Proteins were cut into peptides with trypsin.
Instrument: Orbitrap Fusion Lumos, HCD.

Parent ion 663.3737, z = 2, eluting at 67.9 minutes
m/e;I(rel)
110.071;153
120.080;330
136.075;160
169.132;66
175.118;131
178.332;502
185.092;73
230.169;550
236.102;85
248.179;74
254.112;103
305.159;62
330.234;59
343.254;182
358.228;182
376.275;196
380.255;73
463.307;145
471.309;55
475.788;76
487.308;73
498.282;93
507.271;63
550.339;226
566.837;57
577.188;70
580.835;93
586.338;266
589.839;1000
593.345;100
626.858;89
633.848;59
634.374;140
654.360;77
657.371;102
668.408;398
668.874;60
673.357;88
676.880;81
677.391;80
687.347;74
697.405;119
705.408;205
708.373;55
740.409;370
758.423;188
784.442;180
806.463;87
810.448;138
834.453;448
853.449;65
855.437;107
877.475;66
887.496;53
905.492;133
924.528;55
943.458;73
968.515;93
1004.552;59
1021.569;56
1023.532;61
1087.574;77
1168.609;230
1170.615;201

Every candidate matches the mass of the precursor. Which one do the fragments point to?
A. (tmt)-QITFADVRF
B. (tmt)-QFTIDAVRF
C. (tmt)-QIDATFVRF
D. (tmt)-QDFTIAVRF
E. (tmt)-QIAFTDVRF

C, i.e. (tmt)-QIDATFVRF. b and y ions that find a matching peak: 7 for A, 6 for B, 11 for C, 6 for D and 7 for E.

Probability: 99%
Annotated peaks: tag ion at 230.169; y6 at 740.409; F immonium at 120.080; b3 at 586.338; b5 at 758.423; b1 at 358.228; b6 at 905.492; y7 at 855.437; b4 at 657.371; b8^2 at 580.835; y8 at 968.515; parent-H2O^2 at 654.360; y2-NH3 at 305.159; a1 at 330.234; b7 at 1004.552; b2 at 471.309